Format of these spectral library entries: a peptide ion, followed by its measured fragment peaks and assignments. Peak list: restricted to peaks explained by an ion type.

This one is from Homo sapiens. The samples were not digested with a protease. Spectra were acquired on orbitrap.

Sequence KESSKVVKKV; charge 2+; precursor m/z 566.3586
101.11 1 a1+
229.16 1 y2-NH3+
240.14 4 b2-H2O+
246.18 10 y2+
257.20 2 int. KK
258.15 1 b2+
374.28 3 y3+
402.24 1 int. SSKV
473.35 1 y4+
498.81 1 b9-H2O++
557.35 3 parent-H2O++
560.30 3 b5+
641.36 3 b6-H2O+
659.37 4 b6+
740.42 2 b7-H2O+
758.44 9 b7+
869.52 2 b8-NH3+
874.58 9 y8+
886.53 15 b8+
985.61 2 y9-H2O+
997.61 7 b9-NH3+
1003.61 10 y9+
1014.62 25 b9+
1131.71 100 parent+
Posterior probability: 0.99

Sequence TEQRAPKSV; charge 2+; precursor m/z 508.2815
72.08 5 imm. V
74.06 7 a1+
84.08 8 imm. K-NH3
101.07 4 imm. Q
102.06 3 imm. E
118.09 4 y1+
187.11 5 y2-H2O+
203.10 24 a2+
205.12 20 y2+
226.16 11 int. PK
231.10 13 b2+
293.65 4 b5++
342.18 3 b6++
430.27 4 y4+
453.30 4 int. RAPK
499.28 6 parent-H2O++
499.77 4 parent-NH3++
515.26 8 b4+
558.30 4 a5+
586.30 24 b5+
657.41 3 y6+
683.36 3 b6+
768.44 3 y7-NH3+
785.46 18 y7+
811.45 47 b7+
870.49 5 a8+
880.47 7 b8-H2O+
898.48 53 b8+
914.52 3 y8+
1015.56 100 parent+
Posterior probability: 0.99

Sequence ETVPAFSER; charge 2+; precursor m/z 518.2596
72.08 17 imm. V
74.06 1 imm. T
84.05 1 imm. E-H2O
102.06 1 a1+
120.08 1 imm. F
141.10 3 int. PA-CO
169.10 4 int. PA
175.12 4 y1+
203.10 2 a2+
213.09 16 b2-H2O+
231.10 5 b2+
312.16 6 b3-H2O+
391.19 3 y3+
409.21 1 b4-H2O+
538.26 12 y4+
609.30 11 y5+
689.33 2 y6-NH3+
706.35 100 y6+
805.42 6 y7+
Posterior probability: 0.99

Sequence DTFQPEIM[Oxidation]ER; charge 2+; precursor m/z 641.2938
101.07 4 imm. Q
120.08 42 imm. F
175.12 5 y1+
189.09 5 a2+
199.07 4 b2-H2O+
217.08 8 b2+
276.13 20 int. FQ
304.16 2 y2+
346.14 18 b3-H2O+
364.15 3 b3+
450.72 5 y7-H2O++
451.20 5 y3+
474.20 1 b4-H2O+
492.21 1 b4+
500.28 2 y4-CH4SO+
564.28 5 y4+
693.32 3 y5+
726.38 58 y6-CH4SO+
772.36 1 y6-H2O+
790.38 100 y6+
854.44 6 y7-CH4SO+
901.41 5 y7-NH3+
918.43 7 y7+
1001.50 2 y8-CH4SO+
1065.51 3 y8+
Posterior probability: 0.99